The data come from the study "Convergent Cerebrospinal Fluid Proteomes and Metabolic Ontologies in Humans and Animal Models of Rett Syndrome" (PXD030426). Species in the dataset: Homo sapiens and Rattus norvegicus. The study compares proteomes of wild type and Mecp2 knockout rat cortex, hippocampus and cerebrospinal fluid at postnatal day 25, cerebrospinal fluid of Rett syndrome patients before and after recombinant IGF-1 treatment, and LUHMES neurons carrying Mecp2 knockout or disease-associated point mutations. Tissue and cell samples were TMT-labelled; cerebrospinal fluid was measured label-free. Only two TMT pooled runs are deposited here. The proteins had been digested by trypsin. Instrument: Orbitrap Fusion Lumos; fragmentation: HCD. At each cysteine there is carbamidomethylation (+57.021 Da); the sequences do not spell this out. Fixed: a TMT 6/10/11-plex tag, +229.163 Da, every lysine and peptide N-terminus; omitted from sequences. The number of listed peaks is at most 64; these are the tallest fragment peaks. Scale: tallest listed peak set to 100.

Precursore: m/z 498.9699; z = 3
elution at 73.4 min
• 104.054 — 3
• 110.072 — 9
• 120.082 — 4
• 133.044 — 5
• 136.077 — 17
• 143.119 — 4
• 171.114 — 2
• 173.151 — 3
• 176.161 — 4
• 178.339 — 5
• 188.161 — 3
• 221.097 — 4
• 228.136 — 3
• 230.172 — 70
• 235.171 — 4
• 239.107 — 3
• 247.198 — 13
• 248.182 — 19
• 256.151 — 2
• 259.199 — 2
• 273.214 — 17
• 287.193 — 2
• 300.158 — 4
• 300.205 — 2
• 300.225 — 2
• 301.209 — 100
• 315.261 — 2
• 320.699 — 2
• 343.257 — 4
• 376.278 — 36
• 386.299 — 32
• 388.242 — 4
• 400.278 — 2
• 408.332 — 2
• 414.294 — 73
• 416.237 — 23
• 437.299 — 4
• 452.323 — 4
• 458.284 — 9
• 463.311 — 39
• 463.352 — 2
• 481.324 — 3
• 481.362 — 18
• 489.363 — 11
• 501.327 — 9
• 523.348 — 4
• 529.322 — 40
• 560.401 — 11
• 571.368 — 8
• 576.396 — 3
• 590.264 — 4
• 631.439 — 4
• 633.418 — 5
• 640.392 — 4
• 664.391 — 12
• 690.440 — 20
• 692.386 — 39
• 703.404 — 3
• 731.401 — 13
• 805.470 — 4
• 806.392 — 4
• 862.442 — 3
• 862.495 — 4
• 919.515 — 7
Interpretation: GELYIGGLSK (0.99)
Modified residues: only the fixed ones | Molecular formula: C63[13C]8H117N13[15N]2O19 | Precursor error: +1.3 ppm | Explained intensity: 44% | Bonds covered: 9 of 9 | Measured neutral mass: 1493.888 Da
Assigned peaks: {"intact tag": 230.17, "b3": 529.32, "y2": 463.31, "b4": 692.39, "y1": 376.28, "b2": 416.24, "y5": 690.44, "imm Y": 136.08, "a4": 664.39, "a3": 501.33, "b7": 919.52, "y4": 633.42, "a2": 388.24, "b6": 862.50, "b5": 805.47, "y3": 576.40, "internal-IGG": 228.14, "b1": 287.19, "a1": 259.20}